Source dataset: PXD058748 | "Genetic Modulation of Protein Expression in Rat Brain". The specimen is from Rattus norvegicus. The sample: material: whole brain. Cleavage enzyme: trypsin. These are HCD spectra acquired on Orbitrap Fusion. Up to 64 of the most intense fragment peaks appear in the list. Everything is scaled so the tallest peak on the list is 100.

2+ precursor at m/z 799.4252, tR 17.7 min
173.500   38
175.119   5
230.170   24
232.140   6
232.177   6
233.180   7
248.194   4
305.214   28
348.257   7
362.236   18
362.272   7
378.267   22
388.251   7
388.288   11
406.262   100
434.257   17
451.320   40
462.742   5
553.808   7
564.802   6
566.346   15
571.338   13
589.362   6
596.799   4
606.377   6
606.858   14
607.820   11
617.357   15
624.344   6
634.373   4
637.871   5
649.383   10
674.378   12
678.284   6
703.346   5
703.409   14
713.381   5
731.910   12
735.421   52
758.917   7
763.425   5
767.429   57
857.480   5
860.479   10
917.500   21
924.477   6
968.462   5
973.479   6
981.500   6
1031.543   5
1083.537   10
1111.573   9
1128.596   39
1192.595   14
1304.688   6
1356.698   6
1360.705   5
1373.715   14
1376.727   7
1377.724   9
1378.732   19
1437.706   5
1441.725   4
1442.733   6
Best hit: [TMTpro]-TPNGPNM[Oxidation]DK[TMTpro]
Match probability: 98%
Elemental formula: C55[13C]14H114N14[15N]4O22S
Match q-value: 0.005
Organism: Rattus norvegicus
Observed mass: 1596.836 Da
Fragment annotation: tag ion (305.214), a(1) (378.267), b(1) (406.262), y(1) (451.320), y(5)^2+ (462.742), y(8)-CH4SO^2+ (564.802), y(2) (566.346), a(3) (589.362), y(8)^2+ (596.799), b(3) (617.357), y(3)-CH4SO (649.383), b(4) (674.378), y(3) (713.381), y(4)-CH4SO (763.425), parent-CH4SO^2+ (767.429), y(5)-CH4SO (860.479), y(6)-CH4SO (917.500), y(5) (924.477), y(6) (981.500), y(7)-CH4SO (1031.543), b(8)-CH4SO (1083.537), y(8)-CH4SO (1128.596), y(8) (1192.595)